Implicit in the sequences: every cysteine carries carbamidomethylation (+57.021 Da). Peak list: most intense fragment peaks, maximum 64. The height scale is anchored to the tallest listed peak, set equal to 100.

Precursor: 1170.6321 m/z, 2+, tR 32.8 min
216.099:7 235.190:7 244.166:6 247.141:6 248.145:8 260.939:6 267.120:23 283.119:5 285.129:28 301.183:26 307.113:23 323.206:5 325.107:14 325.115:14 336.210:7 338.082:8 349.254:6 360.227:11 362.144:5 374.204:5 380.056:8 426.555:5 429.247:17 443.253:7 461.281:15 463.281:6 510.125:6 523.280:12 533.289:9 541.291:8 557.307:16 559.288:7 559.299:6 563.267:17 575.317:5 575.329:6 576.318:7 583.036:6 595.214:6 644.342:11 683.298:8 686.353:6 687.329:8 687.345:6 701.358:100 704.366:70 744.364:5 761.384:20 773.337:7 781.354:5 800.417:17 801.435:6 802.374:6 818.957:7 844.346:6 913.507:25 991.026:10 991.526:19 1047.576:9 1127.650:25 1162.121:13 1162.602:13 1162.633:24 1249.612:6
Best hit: FVLTNEGPNQLTILVGSQQGPK 99%
Explained intensity: 58%
Backbone bonds with an ion: 15 of 21
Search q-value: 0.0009
Protein match: photosystem I (psaB, D9IXI4)
Position in protein: 273-294
Observed mass: 2339.250 Da
Stretches of unproven order: F1-V2, P8-L11, T12-I13, P21-K22
Peaks accounted for: y2 at 244.166; y3 at 301.183; y4 at 429.247; y5 at 557.307; y6 at 644.342; y7 at 701.358; y8 at 800.417; y9 at 913.507; y11 at 1127.650; y16^2 at 818.957; y19^2 at 991.026; y20^2 at 1047.576; b2 at 247.141; b3 at 360.227; b4 at 461.281; b5 at 575.317; b6 at 704.366; b7 at 761.384; b6-18 at 686.353; b6-17 at 687.329; b7-17 at 744.364; precursor-17^2 at 1162.121; internal-TN at 216.099; y19^2 isotope at 991.526; precursor-17^2 isotope at 1162.633

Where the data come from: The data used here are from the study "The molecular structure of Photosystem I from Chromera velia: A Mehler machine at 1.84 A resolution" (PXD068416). Sample source (organism): Chromera velia. Protease used: trypsin. Instrument for these spectra: timsTOF SCP.